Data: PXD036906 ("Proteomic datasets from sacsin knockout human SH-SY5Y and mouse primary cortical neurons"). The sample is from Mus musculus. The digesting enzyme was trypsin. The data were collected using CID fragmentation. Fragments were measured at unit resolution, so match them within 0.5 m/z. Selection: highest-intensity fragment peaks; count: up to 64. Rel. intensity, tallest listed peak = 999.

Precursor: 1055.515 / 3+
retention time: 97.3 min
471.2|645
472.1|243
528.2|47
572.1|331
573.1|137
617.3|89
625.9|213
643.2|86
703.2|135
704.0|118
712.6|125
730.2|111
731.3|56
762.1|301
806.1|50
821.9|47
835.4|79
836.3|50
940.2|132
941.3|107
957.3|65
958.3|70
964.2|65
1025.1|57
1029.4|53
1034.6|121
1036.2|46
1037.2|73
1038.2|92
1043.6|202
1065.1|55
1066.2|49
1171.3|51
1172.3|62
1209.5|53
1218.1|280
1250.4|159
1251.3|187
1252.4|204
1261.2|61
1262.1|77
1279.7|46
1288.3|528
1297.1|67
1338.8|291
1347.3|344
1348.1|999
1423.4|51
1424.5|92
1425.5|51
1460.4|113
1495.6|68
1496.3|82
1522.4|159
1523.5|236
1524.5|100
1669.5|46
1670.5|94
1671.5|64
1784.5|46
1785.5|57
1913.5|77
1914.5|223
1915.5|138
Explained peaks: {"471.2": "y5", "572.1": "y6", "643.2": "y7", "730.2": "y8", "940.2": "y10", "528.2": "y11(2+)", "821.9": "y16(2+)", "806.1": "b6", "964.2": "b8", "1423.4": "b12", "1522.4": "b13", "762.1": "b13(2+)", "1669.5": "b14", "835.4": "b14(2+)", "1784.5": "b15", "1218.1": "b21(2+)", "1261.2": "b22(2+)", "1297.1": "b23(2+)", "1348.1": "b24(2+)", "1460.4": "b27(2+)", "1038.2": "y11-NH3", "1252.4": "b22-H2O(2+)", "1288.3": "b23-H2O(2+)", "1250.4": "y25-NH3(2+) or y25-H2O(2+)", "1251.3": "b10 or y13", "1424.5": "y28(2+) or b26(2+)", "472.1": "y5 13C", "573.1": "y6 13C", "731.3": "y8 13C", "1785.5": "b15 13C"}
First choice: (tmt)-SESDSAGTTWTAVFDEPVN(deam)PLSATPGAAR
Assignment confidence: 0.30
Alternatives: (tmt)-SESDSAGTTWTAVFDEPVNPLSATPGAAR with an M+1 precursor (0.20)